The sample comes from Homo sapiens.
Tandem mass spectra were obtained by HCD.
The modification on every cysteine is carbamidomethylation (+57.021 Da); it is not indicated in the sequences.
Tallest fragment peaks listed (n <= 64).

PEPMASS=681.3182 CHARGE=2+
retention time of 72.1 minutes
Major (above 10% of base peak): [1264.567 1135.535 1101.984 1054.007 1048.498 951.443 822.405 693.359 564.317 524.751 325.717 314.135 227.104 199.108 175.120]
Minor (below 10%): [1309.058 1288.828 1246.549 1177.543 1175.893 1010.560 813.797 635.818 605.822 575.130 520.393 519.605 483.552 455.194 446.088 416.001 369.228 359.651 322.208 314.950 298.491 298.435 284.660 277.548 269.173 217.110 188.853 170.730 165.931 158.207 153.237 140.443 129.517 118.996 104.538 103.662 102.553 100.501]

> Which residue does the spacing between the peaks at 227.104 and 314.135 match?
The gap amounts to 87.031; the matching residue is serine (S) at residue mass 87.032.

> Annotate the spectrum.
y1+ (175.120); a2+ (199.108); b2+ (227.104); b3+ (314.135); y8++ (524.751); y4+ (564.317); y5+ (693.359); y6+ (822.405); y7+ (951.443); y8+ (1048.498); y9+ (1135.535); y10-H2O+ (1246.549); y10+ (1264.567)

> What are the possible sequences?
PESPEEEELFR (confidence 0.99)

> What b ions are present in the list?
b2 and b3.

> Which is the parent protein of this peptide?
Acyl-coenzyme A thioesterase 9, mitochondrial (ACOT9, Q9Y305), residues 221 to 231.

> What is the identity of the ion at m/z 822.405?
Peak m/z 822.405 -> y6+: the last 6 residues (EEELFR), charge 1+.